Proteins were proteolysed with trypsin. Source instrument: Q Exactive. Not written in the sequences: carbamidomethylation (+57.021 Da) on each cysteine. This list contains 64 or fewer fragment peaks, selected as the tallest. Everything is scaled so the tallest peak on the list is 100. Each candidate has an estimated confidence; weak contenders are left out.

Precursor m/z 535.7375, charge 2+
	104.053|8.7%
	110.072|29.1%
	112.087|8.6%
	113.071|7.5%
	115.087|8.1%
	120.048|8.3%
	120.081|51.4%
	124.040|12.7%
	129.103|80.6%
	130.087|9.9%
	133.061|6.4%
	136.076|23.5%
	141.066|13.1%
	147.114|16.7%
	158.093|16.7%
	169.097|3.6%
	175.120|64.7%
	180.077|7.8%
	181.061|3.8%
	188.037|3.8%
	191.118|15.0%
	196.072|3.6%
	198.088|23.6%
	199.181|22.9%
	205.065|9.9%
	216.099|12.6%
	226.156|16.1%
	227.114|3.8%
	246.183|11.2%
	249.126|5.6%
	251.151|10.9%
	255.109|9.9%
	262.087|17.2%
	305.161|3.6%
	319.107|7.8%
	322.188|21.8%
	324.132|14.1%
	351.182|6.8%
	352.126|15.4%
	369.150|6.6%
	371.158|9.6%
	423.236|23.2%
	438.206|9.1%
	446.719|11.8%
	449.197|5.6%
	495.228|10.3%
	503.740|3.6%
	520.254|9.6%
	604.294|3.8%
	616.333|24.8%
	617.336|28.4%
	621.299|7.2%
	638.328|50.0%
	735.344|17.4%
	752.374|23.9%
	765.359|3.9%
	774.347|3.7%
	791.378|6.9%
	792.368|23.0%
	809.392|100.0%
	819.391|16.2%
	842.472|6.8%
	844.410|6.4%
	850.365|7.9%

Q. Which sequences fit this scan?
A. GGM[Oxidation]GNTNTFR
Estimated probability: 0.99

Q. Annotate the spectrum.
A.
104.053 immonium M
112.087 immonium R-NH3
120.081 immonium F
158.093 y1-NH3
175.120 y1
198.088 b3-CH4SO
205.065 internal-GM[Oxidation]
216.099 internal-NT
249.126 internal-TF
255.109 b4-CH4SO
262.087 b3
305.161 y2-NH3
319.107 b4
322.188 y2
369.150 b5-CH4SO
423.236 y3
503.740 parent-CH4SO++
520.254 y4-NH3
621.299 y5-NH3
638.328 y5
735.344 y6-NH3
752.374 y6
791.378 y7-H2O
792.368 y7-NH3
809.392 y7

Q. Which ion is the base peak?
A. The peak at m/z 809.392 is assigned to y7, which represents the last 7 residues (GNTNTFR), charge 1+.

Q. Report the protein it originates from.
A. Pyruvate kinase (ace-8, Q7RVA8), residues 504 to 513.

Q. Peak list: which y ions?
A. y1, y2, y3, y5, y6 and y7.

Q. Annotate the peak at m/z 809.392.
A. The peak at m/z 809.392 comes from y7, that is, the last 7 residues (GNTNTFR), charge 1+.